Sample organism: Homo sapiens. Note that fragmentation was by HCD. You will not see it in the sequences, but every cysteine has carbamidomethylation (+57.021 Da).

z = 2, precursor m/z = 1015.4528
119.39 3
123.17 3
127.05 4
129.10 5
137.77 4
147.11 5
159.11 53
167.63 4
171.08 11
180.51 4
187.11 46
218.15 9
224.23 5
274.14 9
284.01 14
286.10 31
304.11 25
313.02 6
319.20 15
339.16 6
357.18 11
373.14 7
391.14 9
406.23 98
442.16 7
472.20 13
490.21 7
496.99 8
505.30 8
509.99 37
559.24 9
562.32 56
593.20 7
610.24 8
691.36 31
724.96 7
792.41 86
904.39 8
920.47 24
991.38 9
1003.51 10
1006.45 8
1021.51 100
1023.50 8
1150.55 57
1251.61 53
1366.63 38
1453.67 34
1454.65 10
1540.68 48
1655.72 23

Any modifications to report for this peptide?
No modifications to list.

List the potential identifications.
#1 SVSTDSSDTETQTEGVSTAK (0.99)

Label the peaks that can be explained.
1021.51 is y10, 406.23 is y4, 792.41 is y8, 1150.55 is y11, 562.32 is y6, 1251.61 is y12, 159.11 is a2, 1540.68 is y15, 187.11 is b2, 1366.63 is y13, 1453.67 is y14, 691.36 is y7, 286.10 is internal STD-H2O, 304.11 is internal STD, 920.47 is y9, 1655.72 is y16, 319.20 is y3, 472.20 is b5-H2O, 357.18 is b4-H2O, 1003.51 is y10-H2O, 391.14 is internal STDS, 991.38 is b10-H2O, 274.14 is b3, 559.24 is b6-H2O, 218.15 is y2, 505.30 is y5, 1006.45 is precursor-H2O++, 490.21 is b5, 129.10 is y1-H2O, 147.11 is y1

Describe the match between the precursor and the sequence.
Error -3.0 ppm vs. calculated m/z 1015.4558.